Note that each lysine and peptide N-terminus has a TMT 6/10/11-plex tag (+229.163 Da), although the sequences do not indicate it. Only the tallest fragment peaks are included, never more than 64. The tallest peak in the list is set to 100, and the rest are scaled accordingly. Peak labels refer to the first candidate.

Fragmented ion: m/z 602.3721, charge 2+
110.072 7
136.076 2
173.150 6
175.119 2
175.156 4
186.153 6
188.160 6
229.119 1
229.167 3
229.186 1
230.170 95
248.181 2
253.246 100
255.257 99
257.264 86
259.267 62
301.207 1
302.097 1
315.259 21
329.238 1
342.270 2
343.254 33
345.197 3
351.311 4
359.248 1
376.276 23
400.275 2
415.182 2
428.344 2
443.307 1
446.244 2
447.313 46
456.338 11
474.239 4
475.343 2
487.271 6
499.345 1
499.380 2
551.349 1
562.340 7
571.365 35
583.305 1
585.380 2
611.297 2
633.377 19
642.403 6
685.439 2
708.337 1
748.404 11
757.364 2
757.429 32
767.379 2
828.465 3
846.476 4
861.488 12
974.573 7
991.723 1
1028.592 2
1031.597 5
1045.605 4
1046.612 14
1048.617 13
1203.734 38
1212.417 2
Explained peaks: 230.170 cleaved tag, 302.097 internal-DAD, 315.259 a(1), 343.254 b(1), 359.248 y(1)-NH3, 376.276 y(1), 415.182 internal-LDAD, 428.344 a(2), 447.313 y(2), 456.338 b(2), 562.340 y(3), 571.365 b(3), 633.377 y(4), 642.403 b(4), 748.404 y(5), 757.429 b(5), 828.465 b(6), 861.488 y(6), 1203.734 precursor
Peptide: LLDADAK
Confidence: secure
Mass error: +1.7 ppm
Intensity explained: 45%
Cleavages seen: 6 of 6
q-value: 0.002
Measured neutral mass: 1202.730 Da

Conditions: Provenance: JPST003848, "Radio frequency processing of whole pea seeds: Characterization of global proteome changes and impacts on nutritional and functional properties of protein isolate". Source species: Lathyrus oleraceus subsp. oleraceus. Conditions of this sample: material: seed protein isolate. The proteins were cleaved with trypsin. Data were collected on Q Exactive.